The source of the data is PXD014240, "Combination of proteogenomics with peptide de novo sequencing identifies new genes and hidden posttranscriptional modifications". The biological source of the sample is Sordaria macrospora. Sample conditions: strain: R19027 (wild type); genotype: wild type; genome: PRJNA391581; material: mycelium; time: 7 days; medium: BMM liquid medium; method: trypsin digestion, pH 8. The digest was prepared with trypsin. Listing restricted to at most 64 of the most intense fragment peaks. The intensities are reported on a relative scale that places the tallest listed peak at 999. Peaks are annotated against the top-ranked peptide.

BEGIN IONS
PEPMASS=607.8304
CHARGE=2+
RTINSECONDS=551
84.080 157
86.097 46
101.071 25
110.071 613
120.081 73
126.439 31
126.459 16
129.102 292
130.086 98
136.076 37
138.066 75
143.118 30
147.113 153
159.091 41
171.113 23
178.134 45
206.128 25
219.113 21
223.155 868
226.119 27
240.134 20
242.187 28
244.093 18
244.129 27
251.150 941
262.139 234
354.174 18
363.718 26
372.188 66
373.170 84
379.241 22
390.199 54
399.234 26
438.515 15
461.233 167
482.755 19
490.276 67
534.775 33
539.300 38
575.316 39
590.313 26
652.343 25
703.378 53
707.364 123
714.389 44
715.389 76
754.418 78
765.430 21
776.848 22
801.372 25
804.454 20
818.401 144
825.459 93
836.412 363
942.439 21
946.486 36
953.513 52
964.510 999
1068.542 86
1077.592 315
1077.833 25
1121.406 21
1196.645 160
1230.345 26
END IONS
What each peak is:
147.113 → y1 +K
262.139 → y2 +D
390.199 → y3 +Q
461.233 → y4 +A
707.364 → y6 +VF
836.412 → y7 +E
964.510 → y8 +K
482.755 → y8^2+
1077.592 → y9 +L
539.300 → y9^2+
251.150 → b2 +HL
379.241 → b3 +K
754.418 → b6 +EVF
825.459 → b7 +A
953.513 → b8 +Q
1068.542 → b9 +D
534.775 → b9^2+
129.102 → y1-18
130.086 → y1-17
244.129 → y2-18
372.188 → y3-18
373.170 → y3-17
818.401 → y7-18
946.486 → y8-18
490.276 → b4-18
223.155 → a2
219.113 → int FA
242.187 → int LK
244.093 → int QD
84.080 → Imm-K-17
86.097 → Imm-L/I
101.071 → Imm-Q
110.071 → Imm-H
120.081 → Imm-F
Match: HLKEVFAQDK
How sure: 99%
Other candidates: none in contention
Modified residues: none; Molecular formula: C55H87N15O16; Calculated mass: 1213.6455 Da; Precursor mass error: +0.6 ppm; Matched intensity: 86%; Organism: Sordaria macrospora; Neutral mass: 1213.646 Da; Stretches of unproven order: V5-F6